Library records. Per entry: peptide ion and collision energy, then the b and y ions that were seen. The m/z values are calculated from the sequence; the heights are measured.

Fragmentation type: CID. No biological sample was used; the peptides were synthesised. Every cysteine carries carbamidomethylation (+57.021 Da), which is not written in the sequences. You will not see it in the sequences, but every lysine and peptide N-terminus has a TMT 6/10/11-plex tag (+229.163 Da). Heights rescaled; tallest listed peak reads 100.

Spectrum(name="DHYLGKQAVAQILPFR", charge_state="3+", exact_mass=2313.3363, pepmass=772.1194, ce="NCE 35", ions=[
    (322.187,1,"y2"),
    (345.197,41,"b1"),
    (379.705,1,"b4(2+)"),
    (419.240,17,"y3"),
    (472.290,2,"y8(2+)"),
    (482.256,15,"b2"),
    (507.808,1,"y9(2+)"),
    (532.324,12,"y4"),
    (571.838,2,"y10(2+)"),
    (586.845,16,"b6(2+)"),
    (645.408,26,"y5"),
    (650.874,24,"b7(2+)"),
    (686.393,57,"b8(2+)"),
    (735.927,42,"b9(2+)"),
    (750.467,48,"y11(2+)"),
    (758.403,20,"b4"),
    (773.467,2,"y6"),
    (778.977,22,"y12(2+)"),
    (815.425,8,"b5"),
    (835.475,97,"b11(2+)"),
    (844.504,34,"y7"),
    (892.017,45,"b12(2+)"),
    (917.051,36,"y14(2+)"),
    (943.572,21,"y8"),
    (948.559,24,"b13(2+)"),
    (985.581,100,"y15(2+)"),
    (997.085,2,"b14(2+)"),
    (1014.609,23,"y9"),
    (1070.620,28,"b15(2+)"),
    (1142.668,13,"y10"),
    (1300.741,1,"b7"),
    (1371.779,1,"b8"),
    (1556.947,3,"y12")
])

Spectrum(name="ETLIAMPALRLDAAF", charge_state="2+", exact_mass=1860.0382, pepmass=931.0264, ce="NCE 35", ions=[
    (359.213,7,"b1"),
    (460.260,10,"b2"),
    (552.797,1,"y10(2+)"),
    (573.345,25,"b3"),
    (663.394,10,"b10(2+)"),
    (686.429,27,"b4"),
    (692.373,3,"y6"),
    (719.936,3,"b11(2+)"),
    (757.466,39,"b5"),
    (777.450,100,"b12(2+)"),
    (805.457,3,"y7"),
    (812.968,15,"b13(2+)"),
    (848.487,35,"b14(2+)"),
    (876.494,3,"y8"),
    (888.506,32,"b6"),
    (973.547,37,"y9"),
    (985.559,1,"b7"),
    (1056.596,3,"b8"),
    (1104.587,19,"y10"),
    (1169.680,2,"b9"),
    (1175.624,35,"y11"),
    (1288.708,18,"y12"),
    (1401.792,7,"y13"),
    (1502.840,10,"y14")
])

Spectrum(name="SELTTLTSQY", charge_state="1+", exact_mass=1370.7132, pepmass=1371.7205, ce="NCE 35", ions=[
    (446.245,20,"b2"),
    (559.329,25,"b3"),
    (660.377,37,"b4"),
    (761.424,64,"b5"),
    (874.508,95,"b6"),
    (926.483,1,"y8"),
    (975.556,98,"b7"),
    (1055.526,1,"y9"),
    (1062.588,31,"b8"),
    (1190.647,100,"b9")
])

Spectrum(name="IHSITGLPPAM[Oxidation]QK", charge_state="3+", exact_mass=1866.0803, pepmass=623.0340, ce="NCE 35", ions=[
    (376.276,1,"y1"),
    (419.753,11,"b6(2+)"),
    (458.760,100,"y6(2+)"),
    (476.295,19,"b7(2+)"),
    (504.334,2,"y2"),
    (515.302,1,"y7(2+)"),
    (524.821,6,"b8(2+)"),
    (594.336,2,"y9(2+)"),
    (608.866,3,"b10(2+)"),
    (651.370,2,"y3"),
    (680.429,1,"b4"),
    (682.384,2,"b11(2+)"),
    (746.413,2,"b12(2+)"),
    (819.460,5,"y5"),
    (838.498,1,"b6"),
    (916.512,14,"y6"),
    (951.582,31,"b7")
])

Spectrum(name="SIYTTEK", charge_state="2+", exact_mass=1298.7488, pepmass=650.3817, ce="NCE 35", ions=[
    (317.202,50,"b1"),
    (376.276,70,"y1"),
    (430.286,56,"b2"),
    (435.742,3,"y5(2+)"),
    (492.284,3,"y6(2+)"),
    (505.318,30,"y2"),
    (593.350,53,"b3"),
    (606.366,56,"y3"),
    (694.397,29,"b4"),
    (707.414,61,"y4"),
    (795.445,18,"b5"),
    (870.477,100,"y5"),
    (924.488,42,"b6"),
    (983.561,39,"y6")
])

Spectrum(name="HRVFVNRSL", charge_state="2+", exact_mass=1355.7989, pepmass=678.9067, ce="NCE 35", ions=[
    (367.229,2,"b1"),
    (434.771,1,"b5(2+)"),
    (491.793,2,"b6(2+)"),
    (523.330,3,"b2"),
    (569.843,14,"b7(2+)"),
    (588.346,3,"y5"),
    (613.359,21,"b8(2+)"),
    (622.399,100,"b3"),
    (735.415,2,"y6"),
    (834.483,6,"y7"),
    (868.535,1,"b5"),
    (982.578,2,"b6")
])

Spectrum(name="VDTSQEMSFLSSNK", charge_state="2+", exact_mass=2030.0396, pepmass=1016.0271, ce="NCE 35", ions=[
    (329.239,13,"b1"),
    (376.276,21,"y1"),
    (444.266,78,"b2"),
    (490.319,19,"y2"),
    (545.313,19,"b3"),
    (577.351,36,"y3"),
    (632.345,17,"b4"),
    (664.383,87,"y4"),
    (760.404,38,"b5"),
    (777.467,54,"y5"),
    (794.398,3,"y12(2+)"),
    (889.446,100,"b6"),
    (924.535,48,"y6"),
    (1020.487,21,"b7"),
    (1107.519,38,"b8"),
    (1142.608,76,"y8"),
    (1254.587,38,"b9"),
    (1271.650,38,"y9"),
    (1367.671,51,"b10"),
    (1399.709,17,"y10"),
    (1454.703,17,"b11"),
    (1486.741,25,"y11"),
    (1541.735,5,"b12"),
    (1587.789,70,"y12"),
    (1655.778,14,"b13"),
    (1702.816,30,"y13")
])

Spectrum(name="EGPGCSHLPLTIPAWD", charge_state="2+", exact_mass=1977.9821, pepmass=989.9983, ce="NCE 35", ions=[
    (320.124,7,"y2"),
    (359.213,2,"b1"),
    (391.161,5,"y3"),
    (416.234,5,"b2"),
    (488.214,71,"y4"),
    (513.287,2,"b3"),
    (534.261,20,"b8(2+)"),
    (570.308,1,"b4"),
    (601.298,11,"y5"),
    (625.332,2,"y11(2+)"),
    (639.329,9,"b10(2+)"),
    (689.853,14,"b11(2+)"),
    (702.346,2,"y6"),
    (705.348,5,"y12(2+)"),
    (730.339,3,"b5"),
    (746.395,35,"b12(2+)"),
    (794.921,4,"b13(2+)"),
    (815.430,2,"y7"),
    (817.371,10,"b6"),
    (830.440,35,"b14(2+)"),
    (912.483,41,"y8"),
    (923.480,54,"b15(2+)"),
    (954.430,24,"b7"),
    (1025.567,4,"y9"),
    (1067.514,86,"b8"),
    (1249.658,3,"y11"),
    (1277.651,13,"b10"),
    (1378.699,10,"b11"),
    (1491.783,100,"b12"),
    (1620.784,2,"y15")
])

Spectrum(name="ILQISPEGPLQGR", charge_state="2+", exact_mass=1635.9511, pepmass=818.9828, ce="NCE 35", ions=[
    (343.254,39,"b1"),
    (360.199,2,"y3"),
    (456.338,37,"b2"),
    (473.283,6,"y4"),
    (570.336,6,"y5"),
    (584.397,76,"b3"),
    (627.357,100,"y6"),
    (697.481,59,"b4"),
    (756.400,7,"y7"),
    (784.513,62,"b5"),
    (853.453,54,"y8"),
    (881.566,1,"b6"),
    (940.485,80,"y9"),
    (1010.608,61,"b7"),
    (1053.569,45,"y10"),
    (1067.630,12,"b8"),
    (1164.683,11,"b9"),
    (1181.627,37,"y11"),
    (1277.767,8,"b10"),
    (1294.711,64,"y12"),
    (1405.825,4,"b11"),
    (1462.847,5,"b12")
])